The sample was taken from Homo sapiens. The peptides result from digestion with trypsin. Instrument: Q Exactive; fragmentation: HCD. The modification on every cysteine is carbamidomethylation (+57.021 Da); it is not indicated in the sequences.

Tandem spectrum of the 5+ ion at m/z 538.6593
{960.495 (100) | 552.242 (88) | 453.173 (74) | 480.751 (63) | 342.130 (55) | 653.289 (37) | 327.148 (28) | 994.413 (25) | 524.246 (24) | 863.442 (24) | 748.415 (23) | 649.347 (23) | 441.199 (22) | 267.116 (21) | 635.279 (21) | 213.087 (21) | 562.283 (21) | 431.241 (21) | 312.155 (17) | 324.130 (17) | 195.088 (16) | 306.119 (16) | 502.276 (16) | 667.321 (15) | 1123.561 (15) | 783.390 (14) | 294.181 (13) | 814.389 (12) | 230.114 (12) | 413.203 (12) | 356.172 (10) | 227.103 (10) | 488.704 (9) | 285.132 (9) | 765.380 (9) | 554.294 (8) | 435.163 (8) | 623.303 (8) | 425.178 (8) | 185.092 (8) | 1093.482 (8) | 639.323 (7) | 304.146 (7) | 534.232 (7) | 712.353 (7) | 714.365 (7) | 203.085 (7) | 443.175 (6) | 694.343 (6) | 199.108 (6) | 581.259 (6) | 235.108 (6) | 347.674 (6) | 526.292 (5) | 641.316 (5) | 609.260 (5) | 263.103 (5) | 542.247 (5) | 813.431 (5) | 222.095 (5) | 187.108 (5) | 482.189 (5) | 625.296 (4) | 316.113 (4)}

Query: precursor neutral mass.
A neutral mass of 2688.260 Da follows from (m/z − 1.00728) × 5.

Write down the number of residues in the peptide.
24 residues in total.

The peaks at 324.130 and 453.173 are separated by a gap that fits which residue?
A gap of 129.043 fits glutamate (E), residue mass 129.043.

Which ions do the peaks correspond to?
185.092 internal PD-CO, 195.088 b2, 199.108 internal TP, 203.085 internal AM, 213.087 internal PD, 227.103 internal PE, 230.114 internal SAA, 285.132 internal HF, 294.181 y2, 306.119 b3-H2O, 312.155 internal PDV, 316.113 internal GEE, 324.130 b3, 327.148 b6(2+), 342.130 internal PED, 356.172 internal FAH, 425.178 a4, 431.241 y3, 435.163 b4-H2O, 441.199 internal PEDV, 443.175 internal TPED, 453.173 b4, 480.751 y8(2+), 488.704 b9-H2O(2+), 502.276 y4, 524.246 a5, 534.232 b5-H2O, 552.242 b5, 562.283 y9(2+), 625.296 a6, 635.279 b6-H2O, 641.316 internal PEDVLS, 649.347 y5, 653.289 b6, 667.321 internal PDVFAH, 748.415 y6, 863.442 y7, 960.495 y8, 994.413 b9, 1093.482 b10, 1123.561 y9

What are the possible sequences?
HGEEVTPEDVLSAAMYPDVFAHFK, 99%

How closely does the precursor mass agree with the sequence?
m/z calculated: 538.6579. Resulting error: +2.6 ppm.

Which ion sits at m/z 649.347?
The peak at m/z 649.347 is assigned to y5, which represents the last 5 residues (FAHFK), charge 1+.